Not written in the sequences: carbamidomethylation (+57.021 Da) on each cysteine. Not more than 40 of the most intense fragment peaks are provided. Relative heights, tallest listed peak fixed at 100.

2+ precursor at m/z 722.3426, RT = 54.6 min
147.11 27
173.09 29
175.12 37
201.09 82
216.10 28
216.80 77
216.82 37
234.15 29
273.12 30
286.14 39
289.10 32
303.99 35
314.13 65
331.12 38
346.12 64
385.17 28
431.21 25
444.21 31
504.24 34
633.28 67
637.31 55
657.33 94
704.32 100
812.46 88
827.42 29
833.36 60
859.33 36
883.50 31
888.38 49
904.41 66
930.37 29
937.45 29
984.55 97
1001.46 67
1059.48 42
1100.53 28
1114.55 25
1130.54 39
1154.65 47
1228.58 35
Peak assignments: 147.11 y1 +K, 234.15 y2 +S, 937.45 y8, 1100.53 y9 +Y, 1228.58 y11 +GA, 216.10 b2 +SQ, 273.12 b3 +G
Call: SQGAYQEAFDISK - 0.85
Formula: C63H94N16O23
Monoisotopic mass: 1442.6678 Da
Precursor mass error: +2.0 ppm
Share of listed intensity explained: 11%
Residues the ladder does not order: S1-Q2, Q6-I11

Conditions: Organism of origin: Bos taurus. The sample: material: hypothalamic arcuate nucleus. Protease for the digest: trypsin. Fragmentation by HCD; spectra measured on Q Exactive HF.